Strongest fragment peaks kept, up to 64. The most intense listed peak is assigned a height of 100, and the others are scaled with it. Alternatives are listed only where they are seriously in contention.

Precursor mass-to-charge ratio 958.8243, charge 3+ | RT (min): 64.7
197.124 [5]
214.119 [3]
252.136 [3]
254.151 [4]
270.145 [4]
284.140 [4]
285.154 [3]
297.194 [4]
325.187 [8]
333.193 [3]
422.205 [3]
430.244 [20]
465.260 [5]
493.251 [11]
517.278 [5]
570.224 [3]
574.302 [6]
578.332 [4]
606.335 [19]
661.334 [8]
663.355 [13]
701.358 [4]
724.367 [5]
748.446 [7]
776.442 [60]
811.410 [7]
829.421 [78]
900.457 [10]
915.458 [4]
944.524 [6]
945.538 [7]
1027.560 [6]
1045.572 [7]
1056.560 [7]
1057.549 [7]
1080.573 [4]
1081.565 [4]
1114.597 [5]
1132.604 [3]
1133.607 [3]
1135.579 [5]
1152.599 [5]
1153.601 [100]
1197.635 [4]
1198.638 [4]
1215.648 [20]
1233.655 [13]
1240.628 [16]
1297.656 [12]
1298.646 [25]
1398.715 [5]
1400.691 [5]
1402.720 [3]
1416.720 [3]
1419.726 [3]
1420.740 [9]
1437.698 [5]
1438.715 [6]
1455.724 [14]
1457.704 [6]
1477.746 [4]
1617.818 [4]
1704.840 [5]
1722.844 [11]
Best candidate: AAAAAHIGLPATSTWGTGSPVGAPASGSPWK
ID confidence: 0.99
Other contenders: none found
Mods: none
Error: +1.7 ppm
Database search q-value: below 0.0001
Protein: GYF domain-containing protein (SMACR_07280, A0A8S8ZI36)
Precursor neutral mass: 2873.451 Da
Fragment annotation: 1153.601 (y12), 829.421 (y8), 776.442 (b9), 1215.648 (b14-H2O), 430.244 (y3), 606.335 (b7), 1240.628 (y13), 1455.724 (y16), 1233.655 (b14), 663.355 (b8), 1297.656 (y14), 493.251 (b6), 900.457 (y9), 661.334 (y6), 325.187 (internal PVGA), 1045.572 (b12), 811.410 (y8-H2O), 748.446 (a9), 1056.560 (y11), 1438.715 (y16-NH3), 574.302 (y5), 1027.560 (b12-H2O), 944.524 (b11), 1114.597 (b13-H2O), 465.260 (a6), 1398.715 (y15), 517.278 (y4), 1437.698 (y16-H2O), 1135.579 (y12-H2O), 701.358 (b15-H2O++), 915.458 (y19++), 254.151 (internal PVG), 284.140 (internal PW), 270.145 (internal PAT), 1133.607 (b13 iso1), 333.193 (y2), 252.136 (internal PAT-H2O), 1132.604 (b13), 214.119 (b3), 1419.726 (b15), 285.154 (b4)

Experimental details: Species: Sordaria macrospora. Recorded for this sample: strain: R19027 (wild type); genotype: wild type; genome: PRJNA391581; material: mycelium; time: 7 days; medium: BMM liquid medium; method: trypsin digestion, pH 8. Protease for the digest: trypsin.